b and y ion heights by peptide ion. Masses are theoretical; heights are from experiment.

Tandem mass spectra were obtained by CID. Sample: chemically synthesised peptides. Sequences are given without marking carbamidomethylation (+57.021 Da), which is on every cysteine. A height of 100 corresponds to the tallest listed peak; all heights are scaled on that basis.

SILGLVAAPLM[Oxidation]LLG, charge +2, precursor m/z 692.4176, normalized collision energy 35
BEGIN PEAKS
- 201.123 <1> <b2>
- 302.207 <1> <y3>
- 314.207 <1> <b3>
- 371.229 <2> <b4>
- 449.243 <1> <y4>
- 484.313 <19> <b5>
- 562.327 <2> <y5>
- 583.381 <17> <b6>
- 654.419 <100> <b7>
- 659.380 <51> <y6>
- 725.456 <27> <b8>
- 730.417 <28> <y7>
- 801.454 <21> <y8>
- 822.508 <1> <b9>
- 900.522 <35> <y9>
- 935.592 <2> <b10>
- 1013.606 <1> <y10>
- 1070.628 <3> <y11>
- 1082.628 <7> <b11>
- 1183.712 <1> <y12>
- 1195.712 <22> <b12>
END PEAKS

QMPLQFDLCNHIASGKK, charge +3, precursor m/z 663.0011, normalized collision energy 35
BEGIN PEAKS
- 260.106 <4> <b2>
- 275.208 <1> <y2>
- 302.195 <1> <y6 2+>
- 332.229 <1> <y3>
- 357.159 <1> <b3>
- 370.724 <1> <y7 2+>
- 419.261 <1> <y4>
- 427.746 <1> <y8 2+>
- 470.243 <1> <b4>
- 490.298 <3> <y5>
- 507.761 <1> <y9 2+>
- 564.303 <16> <y10 2+>
- 598.302 <1> <b5>
- 603.382 <2> <y6>
- 621.817 <11> <y11 2+>
- 695.351 <29> <y12 2+>
- 740.441 <3> <y7>
- 745.370 <1> <b6>
- 749.352 <1> <b12 2+>
- 759.380 <14> <y13 2+>
- 784.871 <1> <b13 2+>
- 815.922 <1> <y14 2+>
- 828.387 <1> <b14 2+>
- 854.484 <1> <y8>
- 856.898 <4> <b15 2+>
- 860.397 <1> <b7>
- 864.448 <100> <y15 2+>
- 920.945 <4> <b16 2+>
- 929.969 <1> <y16 2+>
- 973.481 <1> <b8>
- 1014.515 <1> <y9>
- 1127.599 <1> <y10>
- 1242.626 <1> <y11>
END PEAKS

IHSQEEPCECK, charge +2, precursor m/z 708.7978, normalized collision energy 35
BEGIN PEAKS
- 251.150 <34> <b2>
- 307.143 <8> <y2>
- 338.182 <7> <b3>
- 347.138 <1> <y5 2+>
- 362.667 <1> <b6 2+>
- 411.193 <1> <b7 2+>
- 411.660 <1> <y6 2+>
- 436.186 <2> <y3>
- 466.241 <2> <b4>
- 540.210 <1> <y8 2+>
- 555.730 <1> <b9 2+>
- 595.283 <11> <b5>
- 596.217 <4> <y4>
- 635.745 <1> <b10 2+>
- 652.256 <46> <y10 2+>
- 693.269 <45> <y5>
- 724.326 <20> <b6>
- 821.379 <2> <b7>
- 822.312 <15> <y6>
- 951.355 <13> <y7>
- 981.409 <3> <b8>
- 1079.413 <18> <y8>
- 1110.452 <11> <b9>
- 1166.445 <100> <y9>
- 1270.483 <3> <b10>
- 1303.504 <1> <y10>
END PEAKS

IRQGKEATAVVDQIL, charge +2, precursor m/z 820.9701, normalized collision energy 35
BEGIN PEAKS
- 245.186 <1> <y2>
- 270.192 <3> <b2>
- 373.245 <4> <y3>
- 392.227 <1> <b7 2+>
- 398.251 <2> <b3>
- 442.751 <1> <b8 2+>
- 455.272 <7> <b4>
- 478.270 <1> <b9 2+>
- 488.271 <3> <y4>
- 527.804 <8> <b10 2+>
- 577.338 <7> <b11 2+>
- 583.367 <11> <b5>
- 587.340 <4> <y5>
- 622.348 <2> <y12 2+>
- 634.852 <25> <b12 2+>
- 686.378 <3> <y13 2+>
- 686.408 <3> <y6>
- 698.881 <40> <b13 2+>
- 712.410 <12> <b6>
- 755.423 <100> <b14 2+>
- 757.445 <7> <y7>
- 764.428 <10> <y14 2+>
- 783.447 <16> <b7>
- 858.493 <1> <y8>
- 884.495 <7> <b8>
- 929.530 <2> <y9>
- 955.532 <19> <b9>
- 1054.600 <36> <b10>
- 1058.573 <1> <y10>
- 1153.669 <30> <b11>
- 1186.668 <1> <y11>
- 1243.689 <1> <y12>
- 1268.696 <33> <b12>
- 1371.748 <2> <y13>
- 1396.754 <2> <b13>
- 1527.849 <1> <y14>
END PEAKS